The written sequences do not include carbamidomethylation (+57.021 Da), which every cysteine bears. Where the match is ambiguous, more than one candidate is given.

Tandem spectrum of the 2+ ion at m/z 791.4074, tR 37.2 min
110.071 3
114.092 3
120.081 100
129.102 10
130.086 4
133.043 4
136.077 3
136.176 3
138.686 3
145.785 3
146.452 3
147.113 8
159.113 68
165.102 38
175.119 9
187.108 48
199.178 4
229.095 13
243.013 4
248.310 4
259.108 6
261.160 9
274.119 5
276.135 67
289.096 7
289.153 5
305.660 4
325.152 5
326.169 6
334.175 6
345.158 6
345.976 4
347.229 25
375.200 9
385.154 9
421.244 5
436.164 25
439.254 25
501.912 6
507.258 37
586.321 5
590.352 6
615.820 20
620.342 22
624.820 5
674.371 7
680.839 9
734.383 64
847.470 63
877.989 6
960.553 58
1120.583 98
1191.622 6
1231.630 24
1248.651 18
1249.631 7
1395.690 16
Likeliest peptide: SVFQCLLNLCSLK
Confidence: 0.99
Modified residues: only the fixed ones
Molecular formula: C69H116N18O20S2
Theoretical neutral mass: 1580.8055 Da
Precursor error: -3.3 ppm
Explained intensity: 76%
Bond coverage: 10 of 12
Taxon: Homo sapiens
Measured neutral mass: 1580.800 Da
Order taken from the database: S1-V2, S11-L12
Annotation: imm. F = 120.081; y1-H2O = 129.102; y1-NH3 = 130.086; imm. C(cam) = 133.043; y1 = 147.113; a2 = 159.113; b2 = 187.108; internal CL = 274.119; internal FQ = 276.135; internal QC = 289.096; b3 = 334.175; y3 = 347.229; internal VFQ = 375.200; internal FQC = 436.164; y4 = 507.258; y10-H2O(2+) = 615.820; y5 = 620.342; y10(2+) = 624.820; y6 = 734.383; y7 = 847.470; y8 = 960.553; y9 = 1120.583; y10-NH3 = 1231.630; y10 = 1248.651

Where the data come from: Organism(s): Homo sapiens. Sample details: run type: fraction series; strain: Hep3B; material: cells; health: hepatocellular carcinoma; method: Q Exactive, data-dependent LC-MS/MS; fraction: fraction 22. MS2 fragmentation method: HCD.